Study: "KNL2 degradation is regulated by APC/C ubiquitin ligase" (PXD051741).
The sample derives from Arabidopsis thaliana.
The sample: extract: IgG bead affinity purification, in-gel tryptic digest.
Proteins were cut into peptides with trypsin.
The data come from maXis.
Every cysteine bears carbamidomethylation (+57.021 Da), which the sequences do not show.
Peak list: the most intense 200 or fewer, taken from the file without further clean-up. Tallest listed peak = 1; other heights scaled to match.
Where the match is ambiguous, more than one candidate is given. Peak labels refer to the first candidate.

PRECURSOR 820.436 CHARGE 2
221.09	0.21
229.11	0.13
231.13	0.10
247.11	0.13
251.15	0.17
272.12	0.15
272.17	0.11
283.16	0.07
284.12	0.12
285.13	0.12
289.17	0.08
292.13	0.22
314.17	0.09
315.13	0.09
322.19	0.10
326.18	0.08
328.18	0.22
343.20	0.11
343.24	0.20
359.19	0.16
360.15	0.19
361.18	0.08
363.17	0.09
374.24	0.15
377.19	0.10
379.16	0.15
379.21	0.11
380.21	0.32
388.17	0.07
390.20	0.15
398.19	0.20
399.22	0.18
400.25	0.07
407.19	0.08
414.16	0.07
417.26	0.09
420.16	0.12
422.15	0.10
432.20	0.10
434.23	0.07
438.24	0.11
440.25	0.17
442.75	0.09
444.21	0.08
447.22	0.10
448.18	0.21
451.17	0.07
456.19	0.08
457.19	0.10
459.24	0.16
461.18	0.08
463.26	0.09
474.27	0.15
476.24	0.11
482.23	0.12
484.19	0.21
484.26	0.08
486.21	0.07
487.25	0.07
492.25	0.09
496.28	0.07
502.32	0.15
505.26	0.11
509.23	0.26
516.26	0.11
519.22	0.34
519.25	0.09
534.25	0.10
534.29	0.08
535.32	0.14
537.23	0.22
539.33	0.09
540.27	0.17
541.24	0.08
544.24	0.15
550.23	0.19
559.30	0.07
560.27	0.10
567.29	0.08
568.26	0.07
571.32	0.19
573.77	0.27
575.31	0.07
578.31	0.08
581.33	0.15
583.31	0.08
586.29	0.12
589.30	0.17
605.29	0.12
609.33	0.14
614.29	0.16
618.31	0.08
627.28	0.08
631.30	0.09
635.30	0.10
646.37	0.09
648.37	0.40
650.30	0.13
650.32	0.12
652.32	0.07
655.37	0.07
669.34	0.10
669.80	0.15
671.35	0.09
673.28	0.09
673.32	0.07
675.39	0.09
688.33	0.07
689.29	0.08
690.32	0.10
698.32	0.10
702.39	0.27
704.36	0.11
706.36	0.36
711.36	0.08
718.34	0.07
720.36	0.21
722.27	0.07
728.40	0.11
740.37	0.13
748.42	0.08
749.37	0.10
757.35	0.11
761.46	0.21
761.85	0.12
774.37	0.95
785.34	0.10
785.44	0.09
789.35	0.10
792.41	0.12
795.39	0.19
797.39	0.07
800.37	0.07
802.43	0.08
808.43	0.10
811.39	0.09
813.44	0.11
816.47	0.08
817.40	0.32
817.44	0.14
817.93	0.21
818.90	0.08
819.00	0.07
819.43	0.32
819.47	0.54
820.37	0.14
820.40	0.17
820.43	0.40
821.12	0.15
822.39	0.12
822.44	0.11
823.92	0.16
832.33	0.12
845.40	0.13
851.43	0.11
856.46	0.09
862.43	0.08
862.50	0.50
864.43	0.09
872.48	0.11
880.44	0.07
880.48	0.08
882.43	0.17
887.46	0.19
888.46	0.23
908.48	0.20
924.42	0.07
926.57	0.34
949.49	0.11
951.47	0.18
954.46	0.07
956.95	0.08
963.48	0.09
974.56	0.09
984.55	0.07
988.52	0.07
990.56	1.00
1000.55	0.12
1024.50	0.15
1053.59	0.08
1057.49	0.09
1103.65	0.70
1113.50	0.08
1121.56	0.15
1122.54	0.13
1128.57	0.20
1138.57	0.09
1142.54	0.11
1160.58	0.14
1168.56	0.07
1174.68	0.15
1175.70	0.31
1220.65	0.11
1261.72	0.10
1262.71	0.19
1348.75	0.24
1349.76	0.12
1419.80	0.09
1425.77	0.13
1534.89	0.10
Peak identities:
221.09 → b_2
292.13 → b_3
343.20 → int(IQT)
343.24 → y_3
359.19 → int(SSAI)
379.16 → b_4
400.25 → y_4
448.18 → b_5-H2O
463.26 → int(TLFT)
519.22 → b_6-H2O
537.23 → b_6
648.37 → y_6
650.32 → b_7
761.46 → y_7
862.50 → y_8
990.56 → y_9
1103.65 → y_10
1121.56 → b_11-H2O
1122.54 → b_11-NH3
1174.68 → y_11
1261.72 → y_12
1348.75 → y_13
1349.76 → y_13 M+1
1419.80 → y_14
Top hit: GYASSAIQTLFTGPVK, 0.99
PTMs: none
Elemental formula: C75H118N18O23
Matched intensity: 20%
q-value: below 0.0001
Neutral mass: 1638.857 Da
Residues whose order the peaks leave open: G1-Y2, F11-T12, P14-K16
Another precursor seems to contribute: HLFPNWIKPADSEPPPLLVYK (3+), giving b_2 251.15, b_6 795.39, b_7 908.48, y_8 926.57, y_13 1425.77